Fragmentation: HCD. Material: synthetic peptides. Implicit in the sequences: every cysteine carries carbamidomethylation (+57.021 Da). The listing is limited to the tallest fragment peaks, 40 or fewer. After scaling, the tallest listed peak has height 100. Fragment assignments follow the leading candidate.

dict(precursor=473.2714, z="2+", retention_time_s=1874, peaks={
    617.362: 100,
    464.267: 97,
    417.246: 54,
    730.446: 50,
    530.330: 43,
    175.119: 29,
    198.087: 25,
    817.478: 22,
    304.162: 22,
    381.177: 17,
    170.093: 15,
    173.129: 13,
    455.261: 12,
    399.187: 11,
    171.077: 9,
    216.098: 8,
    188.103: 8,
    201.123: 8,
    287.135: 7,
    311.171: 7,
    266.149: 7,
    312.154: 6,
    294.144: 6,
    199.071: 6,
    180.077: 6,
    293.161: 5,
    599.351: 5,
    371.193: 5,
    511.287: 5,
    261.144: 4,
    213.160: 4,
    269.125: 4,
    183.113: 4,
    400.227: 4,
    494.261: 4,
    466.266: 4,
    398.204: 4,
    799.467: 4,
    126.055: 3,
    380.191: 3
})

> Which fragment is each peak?
175.119 y1 +R, 304.162 y2 +E, 417.246 y3 +I, 530.330 y4 +L, 617.362 y5 +S, 730.446 y6 +L, 817.478 y7 +S, 216.098 b2 +QS, 287.135 y2-NH3, 599.351 y5-H2O, 799.467 y7-H2O, 198.087 b2-H2O, 199.071 b2-NH3, 311.171 b3-H2O, 312.154 b3-NH3, 398.204 b4-H2O, 399.187 b4-NH3, 511.287 b5-H2O, 188.103 a2, 464.267 prec-H2O^2, 173.129 internal SL-CO, 183.113 internal SL-H2O, 201.123 internal SL

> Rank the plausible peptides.
1) QSLSLIER, 0.99

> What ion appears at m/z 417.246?
Identity of m/z 417.246: y3 - the last 3 residues (IER), charge 1+.